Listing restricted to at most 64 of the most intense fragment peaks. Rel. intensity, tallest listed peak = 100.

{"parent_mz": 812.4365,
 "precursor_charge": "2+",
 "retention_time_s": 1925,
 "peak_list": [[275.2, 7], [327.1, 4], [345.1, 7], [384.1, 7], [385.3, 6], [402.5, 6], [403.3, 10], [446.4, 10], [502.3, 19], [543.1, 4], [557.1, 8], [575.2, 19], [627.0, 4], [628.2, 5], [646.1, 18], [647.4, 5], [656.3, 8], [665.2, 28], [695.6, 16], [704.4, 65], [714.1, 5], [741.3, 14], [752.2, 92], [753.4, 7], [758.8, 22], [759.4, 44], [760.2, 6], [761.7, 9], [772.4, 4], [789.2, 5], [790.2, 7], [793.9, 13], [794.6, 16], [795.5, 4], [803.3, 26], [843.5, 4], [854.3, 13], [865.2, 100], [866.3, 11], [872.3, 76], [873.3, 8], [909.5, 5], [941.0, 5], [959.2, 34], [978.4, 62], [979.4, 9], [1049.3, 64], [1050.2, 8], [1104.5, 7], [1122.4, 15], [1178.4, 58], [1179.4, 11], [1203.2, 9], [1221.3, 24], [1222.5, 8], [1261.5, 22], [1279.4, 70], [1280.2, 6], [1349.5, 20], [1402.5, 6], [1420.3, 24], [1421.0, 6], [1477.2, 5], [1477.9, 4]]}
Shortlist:
  TDKTEALLSYVQAGK (99%)
Theoretical neutral mass: 1622.8516 Da; Precursor mass error: +4.2 ppm; Intensity explained: 77%; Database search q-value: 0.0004; Source protein: S-adenosylmethionine synthase (metK, A0A2T5IKM0); Stretches of unproven order: A13-K15
Labelled peaks:
865.2 y8+
752.2 y7+
872.3 b8+
1279.4 y12+
704.4 y13++
1049.3 y10+
978.4 y9+
1178.4 y11+
959.2 b9+
665.2 y6+
803.3 parent-H2O++
1221.3 b11+
1261.5 y12-H2O+
1349.5 b12+
575.2 b5+
502.3 y5+
646.1 b6+
1122.4 b10+
741.3 b7-H2O+
854.3 b8-H2O+
866.3 y8+ isotope
1179.4 y11+ isotope
761.7 y14++
979.4 y9+ isotope
1050.2 y10+ isotope
1222.5 b11+ isotope
557.1 b5-H2O+
873.3 b8+ isotope
345.1 b3+
1104.5 b10-H2O+
753.4 y7+ isotope
1402.5 b13-H2O+
628.2 b6-H2O+
327.1 b3-H2O+

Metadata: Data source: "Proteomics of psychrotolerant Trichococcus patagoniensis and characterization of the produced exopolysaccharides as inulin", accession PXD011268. The biological source of the sample is Trichococcus patagoniensis. The sample: strain: DSM 18806T; material: cells; treatment: growth at 30 °C; extract: French press lysate, in-gel tryptic digest; fraction: gel slice b. Enzyme used for proteolysis: trypsin. Instrument and fragmentation method: LTQ Orbitrap, CID. Fragments were measured at unit resolution, so match them within 0.5 m/z.